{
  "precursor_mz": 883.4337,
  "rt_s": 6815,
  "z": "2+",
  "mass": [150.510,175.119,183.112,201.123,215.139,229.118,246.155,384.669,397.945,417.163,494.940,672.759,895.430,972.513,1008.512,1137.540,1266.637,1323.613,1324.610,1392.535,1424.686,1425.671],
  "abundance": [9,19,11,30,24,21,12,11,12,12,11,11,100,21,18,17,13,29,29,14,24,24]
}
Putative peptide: EVLTGEEIPFEFEAR
Estimated confidence: secure
Mods: none | Elemental formula: C80H120N18O27 | Calculated mass: 1764.8570 Da | Bonds covered: 8 of 14 | Source protein: Intermembrane lipid transfer protein VPS13D (VPS13D, Q5THJ4) | Measured neutral mass: 1764.853 Da | Stretches of unproven order: E1-V2, G5-E6, P9-E13
Interpreted peaks: 175.119 y1 | 201.123 a2 | 215.139 internal-LT | 229.118 b2 | 246.155 y2 | 417.163 internal-TGEE | 895.430 y7 | 1008.512 y8 | 1137.540 y9 | 1323.613 y11 | 1324.610 y11 iso1 | 1424.686 y12

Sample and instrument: Origin (species): Homo sapiens. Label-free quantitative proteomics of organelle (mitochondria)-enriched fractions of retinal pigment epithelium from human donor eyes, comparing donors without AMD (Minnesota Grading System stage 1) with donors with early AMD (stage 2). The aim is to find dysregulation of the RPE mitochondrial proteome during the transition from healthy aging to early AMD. Experimental condition: material: retinal pigment epithelium, organelle-enriched fraction; clinical group: no AMD (Minnesota Grading System stage 1). For digestion, trypsin was used. The experiment used Orbitrap Fusion Lumos as its mass spectrometer.